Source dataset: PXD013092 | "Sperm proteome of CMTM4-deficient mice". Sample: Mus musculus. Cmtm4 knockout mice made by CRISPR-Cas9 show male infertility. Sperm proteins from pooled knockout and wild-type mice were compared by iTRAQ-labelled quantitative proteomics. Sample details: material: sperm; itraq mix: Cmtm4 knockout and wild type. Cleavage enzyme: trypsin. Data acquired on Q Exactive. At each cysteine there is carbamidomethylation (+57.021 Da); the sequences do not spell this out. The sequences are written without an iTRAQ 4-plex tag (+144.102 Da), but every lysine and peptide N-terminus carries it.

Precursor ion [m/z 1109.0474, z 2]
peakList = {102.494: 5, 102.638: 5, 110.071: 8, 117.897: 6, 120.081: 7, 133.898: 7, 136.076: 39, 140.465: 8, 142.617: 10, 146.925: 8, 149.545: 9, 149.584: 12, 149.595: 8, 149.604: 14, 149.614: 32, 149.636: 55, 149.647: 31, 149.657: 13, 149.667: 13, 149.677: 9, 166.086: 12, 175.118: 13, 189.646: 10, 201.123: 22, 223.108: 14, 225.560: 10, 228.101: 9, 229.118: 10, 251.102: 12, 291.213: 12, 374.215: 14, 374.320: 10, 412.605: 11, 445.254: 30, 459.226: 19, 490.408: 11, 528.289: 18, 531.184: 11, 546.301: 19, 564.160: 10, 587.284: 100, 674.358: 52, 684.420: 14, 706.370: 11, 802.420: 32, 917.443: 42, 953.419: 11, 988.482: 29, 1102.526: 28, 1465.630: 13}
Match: ATGATQQDANASSLLDIYSF
Reliability: good
Close rivals: none in contention
Mods: only the fixed ones | Precursor mass error: +3.8 ppm | Measured neutral mass: 2216.080 Da | Order taken from the database: A1-G3, A11-S19
Peak identities: Imm-F = 120.081, Imm-Y = 136.076, y(1) = 166.086, b(3) = 374.215, b(4) = 445.254, b(5)-H2O = 528.289, b(5) = 546.301, b(6) = 674.358, b(7) = 802.420, b(8) = 917.443, b(9) = 988.482, b(10) = 1102.526